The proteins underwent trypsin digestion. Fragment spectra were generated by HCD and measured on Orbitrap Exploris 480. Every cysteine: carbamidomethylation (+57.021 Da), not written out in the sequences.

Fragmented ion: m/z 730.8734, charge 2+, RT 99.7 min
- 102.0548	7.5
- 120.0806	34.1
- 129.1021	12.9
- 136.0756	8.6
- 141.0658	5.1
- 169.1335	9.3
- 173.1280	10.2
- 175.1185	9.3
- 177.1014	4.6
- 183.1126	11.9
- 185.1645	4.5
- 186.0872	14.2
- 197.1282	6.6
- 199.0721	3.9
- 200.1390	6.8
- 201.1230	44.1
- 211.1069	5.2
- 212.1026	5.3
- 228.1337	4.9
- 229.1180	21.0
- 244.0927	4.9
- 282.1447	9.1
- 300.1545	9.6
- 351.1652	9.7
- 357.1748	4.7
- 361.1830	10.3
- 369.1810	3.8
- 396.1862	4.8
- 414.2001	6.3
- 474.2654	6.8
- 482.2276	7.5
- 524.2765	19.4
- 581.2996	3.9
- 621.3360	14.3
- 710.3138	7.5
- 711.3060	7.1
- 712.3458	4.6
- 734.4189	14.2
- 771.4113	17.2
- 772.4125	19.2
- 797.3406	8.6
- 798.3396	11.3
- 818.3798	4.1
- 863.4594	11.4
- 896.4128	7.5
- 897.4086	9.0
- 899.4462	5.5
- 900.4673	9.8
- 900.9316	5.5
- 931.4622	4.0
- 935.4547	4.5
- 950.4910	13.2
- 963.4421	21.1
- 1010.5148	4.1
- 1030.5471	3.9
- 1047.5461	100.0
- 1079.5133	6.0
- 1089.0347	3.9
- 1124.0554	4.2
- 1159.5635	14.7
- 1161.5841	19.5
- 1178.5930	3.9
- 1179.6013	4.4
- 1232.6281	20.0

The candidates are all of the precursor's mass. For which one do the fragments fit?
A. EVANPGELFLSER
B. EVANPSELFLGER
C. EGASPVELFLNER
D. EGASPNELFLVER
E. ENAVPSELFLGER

Answer: B
b and y ion matches: 10 for A, 15 for B, 1 for C, 1 for D and 11 for E.

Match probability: 0.99
Annotation: 175.12 -> y1, 361.18 -> y3, 474.27 -> y4, 621.34 -> y5, 734.42 -> y6, 863.46 -> y7, 950.49 -> y8, 1047.55 -> y9, 524.28 -> y9^2+, 1161.58 -> y10, 581.30 -> y10^2+, 1232.63 -> y11, 229.12 -> b2, 300.15 -> b3, 414.20 -> b4, 211.11 -> b2-H2O, 282.14 -> b3-H2O, 396.19 -> b4-H2O, 102.05 -> a1, 201.12 -> a2, 186.09 -> int(AN), 212.10 -> int(NP), 120.08 -> immonium F